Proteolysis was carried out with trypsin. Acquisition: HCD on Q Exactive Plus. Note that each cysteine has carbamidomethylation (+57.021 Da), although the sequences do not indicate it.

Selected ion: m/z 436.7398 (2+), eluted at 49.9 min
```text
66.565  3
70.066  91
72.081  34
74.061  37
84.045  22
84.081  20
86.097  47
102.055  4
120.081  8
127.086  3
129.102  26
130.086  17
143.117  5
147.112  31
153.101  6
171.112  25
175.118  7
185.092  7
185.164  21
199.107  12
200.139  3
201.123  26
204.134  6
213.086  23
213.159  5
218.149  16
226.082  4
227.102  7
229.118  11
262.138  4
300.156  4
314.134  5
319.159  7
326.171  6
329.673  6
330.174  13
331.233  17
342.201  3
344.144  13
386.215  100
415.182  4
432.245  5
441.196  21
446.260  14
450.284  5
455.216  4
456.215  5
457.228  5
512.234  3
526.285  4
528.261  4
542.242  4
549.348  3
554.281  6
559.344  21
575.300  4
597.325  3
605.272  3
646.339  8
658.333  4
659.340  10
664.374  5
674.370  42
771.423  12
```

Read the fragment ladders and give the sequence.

The precursor ion (m/z 436.7398, charge 2+) has a neutral mass of 871.465 Da.

y-ion series, C-terminus onward, starting at 19.018 (water plus a proton):
y1 147.112: +128.094 = K
y2 218.149: +71.037 = A
y3 331.233: +113.084 = L/I
y4 446.260: +115.027 = D
y5 559.344: +113.084 = L/I
y6 674.370: +115.026 = D
y7 771.423: +97.053 = P
From the last y ion up to MH+: 101.05 = T

b ions, from the N-terminus, starting at a proton (1.007):
b2 199.107: +198.100 = a gap, perhaps P + T
b3 314.134: +115.027 = D
b5 542.242: +228.108 = a gap, perhaps D + L/I, or E + V, or M + P
Taking water and the last b ion from MH+ leaves 312.22 = a gap consistent with R + R

The peptide that matches is TPDIDLAK, with a calculated mass of 871.465 Da. Caveat: nothing in these steps tells L from I.

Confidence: 0.99
Annotated peaks:
imm. P: 70.066
a(1): 74.061
imm. K-NH3: 84.081
imm. L/I: 86.097
y(1)-H2O: 129.102
y(1)-NH3: 130.086
y(1): 147.112
a(2): 171.112
internal PD-CO: 185.092
b(2): 199.107
y(2)-H2O: 200.139
y(2)-NH3: 201.123
internal PD: 213.086
y(2): 218.149
internal DI: 229.118
internal DLA: 300.156
b(3): 314.134
internal PDI: 326.171
y(3): 331.233
internal IDL: 342.201
internal DID: 344.144
y(7)^2: 386.215
internal PDID: 441.196
y(4): 446.260
internal DIDL: 457.228
b(5): 542.242
internal PDIDL: 554.281
y(5): 559.344
y(6): 674.370
y(7): 771.423